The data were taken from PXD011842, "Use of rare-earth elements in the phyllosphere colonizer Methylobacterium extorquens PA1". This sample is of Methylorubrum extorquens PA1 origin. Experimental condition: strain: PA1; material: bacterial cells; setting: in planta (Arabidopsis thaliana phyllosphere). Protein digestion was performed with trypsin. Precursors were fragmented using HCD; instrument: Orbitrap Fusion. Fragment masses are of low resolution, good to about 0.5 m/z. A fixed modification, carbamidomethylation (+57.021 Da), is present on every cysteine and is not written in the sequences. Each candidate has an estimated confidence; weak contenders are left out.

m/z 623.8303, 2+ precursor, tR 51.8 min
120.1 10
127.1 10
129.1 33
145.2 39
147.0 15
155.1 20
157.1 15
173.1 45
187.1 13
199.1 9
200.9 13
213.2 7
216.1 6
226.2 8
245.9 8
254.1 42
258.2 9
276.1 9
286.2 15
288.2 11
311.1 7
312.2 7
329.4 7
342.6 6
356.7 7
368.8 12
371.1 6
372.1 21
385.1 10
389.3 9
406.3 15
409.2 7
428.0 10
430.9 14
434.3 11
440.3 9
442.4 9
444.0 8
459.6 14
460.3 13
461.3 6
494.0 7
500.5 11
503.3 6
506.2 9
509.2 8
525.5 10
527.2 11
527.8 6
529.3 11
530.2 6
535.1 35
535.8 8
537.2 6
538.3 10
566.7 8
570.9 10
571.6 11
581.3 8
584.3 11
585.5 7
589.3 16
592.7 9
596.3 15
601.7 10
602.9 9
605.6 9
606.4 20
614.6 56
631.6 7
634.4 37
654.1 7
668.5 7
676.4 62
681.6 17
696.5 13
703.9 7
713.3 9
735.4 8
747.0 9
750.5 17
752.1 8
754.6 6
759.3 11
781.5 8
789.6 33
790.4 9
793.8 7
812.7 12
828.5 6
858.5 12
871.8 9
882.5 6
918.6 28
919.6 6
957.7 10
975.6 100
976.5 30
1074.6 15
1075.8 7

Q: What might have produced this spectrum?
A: ATVGEISEALEK
Assignment confidence: 0.99
Alternatives: none

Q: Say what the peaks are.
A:
147.0: y1
276.1: y2
389.3: y3
460.3: y4
589.3: y5
676.4: y6
789.6: y7
918.6: y8
975.6: y9
1074.6: y10
173.1: b2
329.4: b4
858.5: b9
129.1: y1-H2O
258.2: y2-H2O
442.4: y4-H2O
155.1: b2-H2O
254.1: b3-H2O
311.1: b4-H2O
440.3: b5-H2O
145.2: a2
614.6: parent-H2O^2
790.4: y7 iso1
919.6: y8 iso1
976.5: y9 iso1
1075.8: y10 iso1

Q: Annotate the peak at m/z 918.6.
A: The peak at m/z 918.6 comes from y8, that is, the last 8 residues (EISEALEK), charge 1+.

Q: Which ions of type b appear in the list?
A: b2, b4 and b9.

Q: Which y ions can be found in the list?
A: y1, y2, y3, y4, y5, y6, y7, y8, y9 and y10.

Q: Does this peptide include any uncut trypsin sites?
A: None were missed.